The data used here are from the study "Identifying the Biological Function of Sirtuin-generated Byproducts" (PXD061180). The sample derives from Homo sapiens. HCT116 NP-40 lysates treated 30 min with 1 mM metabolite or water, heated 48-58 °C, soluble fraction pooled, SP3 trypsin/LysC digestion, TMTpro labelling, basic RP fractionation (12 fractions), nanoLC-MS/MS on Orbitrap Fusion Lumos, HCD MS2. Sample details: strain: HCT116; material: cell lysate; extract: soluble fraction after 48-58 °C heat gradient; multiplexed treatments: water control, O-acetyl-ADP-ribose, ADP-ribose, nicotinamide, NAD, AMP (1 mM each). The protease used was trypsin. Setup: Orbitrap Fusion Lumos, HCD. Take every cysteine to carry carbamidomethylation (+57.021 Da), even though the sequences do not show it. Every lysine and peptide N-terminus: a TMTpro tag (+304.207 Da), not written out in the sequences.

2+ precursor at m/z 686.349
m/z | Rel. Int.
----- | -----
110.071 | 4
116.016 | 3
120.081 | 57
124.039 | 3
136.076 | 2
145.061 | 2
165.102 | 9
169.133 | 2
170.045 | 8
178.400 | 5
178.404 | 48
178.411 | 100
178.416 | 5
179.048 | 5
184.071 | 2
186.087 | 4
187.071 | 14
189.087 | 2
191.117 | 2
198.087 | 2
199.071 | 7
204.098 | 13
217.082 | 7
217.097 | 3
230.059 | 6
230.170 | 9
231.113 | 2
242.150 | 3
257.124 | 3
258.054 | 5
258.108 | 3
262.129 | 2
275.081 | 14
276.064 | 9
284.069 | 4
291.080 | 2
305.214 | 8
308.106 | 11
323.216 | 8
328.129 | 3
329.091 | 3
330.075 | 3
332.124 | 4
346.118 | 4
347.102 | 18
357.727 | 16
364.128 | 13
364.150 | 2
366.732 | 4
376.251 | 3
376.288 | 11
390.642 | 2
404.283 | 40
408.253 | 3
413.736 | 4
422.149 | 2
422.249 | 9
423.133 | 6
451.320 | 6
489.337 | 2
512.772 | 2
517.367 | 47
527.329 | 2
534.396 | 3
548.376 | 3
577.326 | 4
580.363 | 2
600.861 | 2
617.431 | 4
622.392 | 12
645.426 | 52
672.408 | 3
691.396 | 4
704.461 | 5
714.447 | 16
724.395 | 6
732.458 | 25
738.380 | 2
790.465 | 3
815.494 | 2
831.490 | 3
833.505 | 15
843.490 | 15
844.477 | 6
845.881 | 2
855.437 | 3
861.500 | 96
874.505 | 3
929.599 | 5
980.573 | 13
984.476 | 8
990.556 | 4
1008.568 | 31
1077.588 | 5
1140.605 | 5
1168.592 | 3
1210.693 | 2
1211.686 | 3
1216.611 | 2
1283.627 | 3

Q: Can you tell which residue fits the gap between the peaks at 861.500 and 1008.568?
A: Delta = 147.068; match: phenylalanine (F) (residue mass 147.068).

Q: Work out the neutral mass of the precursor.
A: Evaluating 2 × (m/z − 1.00728) gives 1370.683 Da.

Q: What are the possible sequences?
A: VLQSEFCNA
Probability correct: 0.99

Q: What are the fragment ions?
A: Imm-F (120.081); y2-H2O (186.087); y2-NH3 (187.071); internal SE-CO (189.087); internal SE-H2O (199.071); y2 (204.098); internal SE (217.082); internal LQ (242.150); internal CN (275.081); whole tag (305.214); internal FC (308.106); y3-H2O (346.118); y3-NH3 (347.102); y3 (364.128); internal SEF (364.150); a1 (376.288); b1 (404.283); internal FCN (422.149); b2 (517.367); a3 (617.431); b3 (645.426); a4 (704.461); b4-H2O (714.447); b4 (732.458); a5 (833.505); b5-H2O (843.490); b5-NH3 (844.477); b5 (861.500); a6 (980.573); b6-H2O (990.556); b6 (1008.568); a7 (1140.605); b7 (1168.592)

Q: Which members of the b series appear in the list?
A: b1, b2, b3, b4, b5, b6 and b7.